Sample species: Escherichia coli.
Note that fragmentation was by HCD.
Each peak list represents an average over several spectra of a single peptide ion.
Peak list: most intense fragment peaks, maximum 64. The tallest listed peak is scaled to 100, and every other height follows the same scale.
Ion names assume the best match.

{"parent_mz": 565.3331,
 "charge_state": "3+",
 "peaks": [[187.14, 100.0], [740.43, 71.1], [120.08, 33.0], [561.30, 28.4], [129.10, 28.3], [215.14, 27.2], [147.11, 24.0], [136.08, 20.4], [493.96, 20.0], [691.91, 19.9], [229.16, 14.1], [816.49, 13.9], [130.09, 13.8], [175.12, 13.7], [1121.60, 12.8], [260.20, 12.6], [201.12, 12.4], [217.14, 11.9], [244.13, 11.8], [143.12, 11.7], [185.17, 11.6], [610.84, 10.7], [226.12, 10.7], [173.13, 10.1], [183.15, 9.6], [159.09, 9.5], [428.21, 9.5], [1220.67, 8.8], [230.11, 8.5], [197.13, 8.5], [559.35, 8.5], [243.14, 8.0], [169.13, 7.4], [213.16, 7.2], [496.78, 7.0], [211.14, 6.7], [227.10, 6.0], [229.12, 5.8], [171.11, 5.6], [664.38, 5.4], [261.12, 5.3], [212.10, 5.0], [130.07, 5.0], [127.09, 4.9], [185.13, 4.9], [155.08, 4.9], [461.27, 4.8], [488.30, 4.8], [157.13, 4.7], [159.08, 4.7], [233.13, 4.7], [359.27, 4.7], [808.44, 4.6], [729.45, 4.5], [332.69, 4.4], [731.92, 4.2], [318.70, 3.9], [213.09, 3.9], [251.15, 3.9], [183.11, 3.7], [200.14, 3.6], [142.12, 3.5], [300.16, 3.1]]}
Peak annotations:
y1 +K	147.11
y2 +I	260.20
y3 +V	359.27
y5 +AE	559.35
y7 +GL	729.45
y8 +S	816.49
y13 2+	691.91
y14 2+ +P	740.43
y14 3+	493.96
b2 +TL	215.14
y1-H2O	129.10
y1-NH3	130.09
y14-NH3 2+	731.92
b2-H2O	197.13
a2	187.14
int. GL-CO	143.12
int. LA-CO	157.13
int. AS	159.08
int. GL	171.11
int. LP-CO	183.15
int. LA	185.13
int. VI-CO	185.17
int. EV-CO	201.12
int. LP	211.14
int. VI	213.16
int. EV	229.12
int. EL	243.14
int. AEV	300.16
int. PPRELA	664.38
Likeliest peptide: TLPPRELASGLAEVIK
Certainty: very strong, 99%
Modifications: none
Molecular formula: C76H132N20O23
Calculated mass: 1692.9774 Da
Matched intensity: 60%